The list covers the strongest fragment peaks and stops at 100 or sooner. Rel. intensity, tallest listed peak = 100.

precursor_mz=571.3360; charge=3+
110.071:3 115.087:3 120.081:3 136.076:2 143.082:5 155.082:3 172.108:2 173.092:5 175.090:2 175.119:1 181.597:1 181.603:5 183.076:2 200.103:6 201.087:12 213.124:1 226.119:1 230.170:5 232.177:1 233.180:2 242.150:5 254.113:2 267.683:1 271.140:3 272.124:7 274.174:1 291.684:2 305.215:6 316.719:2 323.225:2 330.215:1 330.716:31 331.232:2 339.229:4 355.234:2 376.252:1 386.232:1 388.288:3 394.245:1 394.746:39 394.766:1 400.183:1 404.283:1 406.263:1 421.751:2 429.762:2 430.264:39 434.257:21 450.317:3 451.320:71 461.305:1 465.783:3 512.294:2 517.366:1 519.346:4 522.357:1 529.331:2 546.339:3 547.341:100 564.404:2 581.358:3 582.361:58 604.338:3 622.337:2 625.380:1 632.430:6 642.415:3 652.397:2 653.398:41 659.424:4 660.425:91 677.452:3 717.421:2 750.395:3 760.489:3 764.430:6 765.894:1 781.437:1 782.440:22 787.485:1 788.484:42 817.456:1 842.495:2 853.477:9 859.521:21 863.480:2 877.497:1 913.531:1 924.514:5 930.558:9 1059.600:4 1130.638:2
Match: [TMTpro]-ELIQAAEAMK[TMTpro] [99%]
Mods: a TMTpro tag on the N-terminus and a TMTpro tag on K10; Chemical formula: C63[13C]14H132N14[15N]4O22S; Theoretical neutral mass: 1710.9835 Da; Explained intensity: 74%; Cleavages seen: 9 of 9; Measured neutral mass: 1710.986 Da; Peptide ends: one end was not made by the enzyme
Fragment assignments:
m/z 451.320: y1
m/z 582.361: y2
m/z 291.684: y2++
m/z 653.398: y3
m/z 782.440: y4
m/z 853.477: y5
m/z 924.514: y6
m/z 434.257: b1
m/z 547.341: b2
m/z 660.425: b3
m/z 788.484: b4
m/z 859.521: b5
m/z 930.558: b6
m/z 1059.600: b7
m/z 1130.638: b8
m/z 764.430: y4-H2O
m/z 529.331: b2-H2O
m/z 642.415: b3-H2O
m/z 842.495: b5-NH3
m/z 913.531: b6-NH3
m/z 406.263: a1
m/z 519.346: a2
m/z 632.430: a3
m/z 760.489: a4
m/z 115.087: AA-CO internal
m/z 143.082: AA internal
m/z 172.108: QA-CO internal
m/z 173.092: AE-CO internal
m/z 183.076: AE-H2O internal
m/z 200.103: QA internal
m/z 201.087: AE internal
m/z 242.150: IQ internal
m/z 254.113: AAE-H2O internal
m/z 271.140: QAA internal
m/z 272.124: AAE internal
m/z 355.234: LIQ internal
m/z 400.183: QAAE internal
m/z 305.215: intact tag

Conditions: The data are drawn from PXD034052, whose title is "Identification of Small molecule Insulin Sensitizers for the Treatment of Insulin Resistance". The biological source of the sample is Mus musculus. Sample details: multiplex: pooled TMTpro-16plex channels of mixed experimental conditions. The protein sample was treated with trypsin for digestion. Recorded with HCD fragmentation (instrument: Orbitrap Eclipse).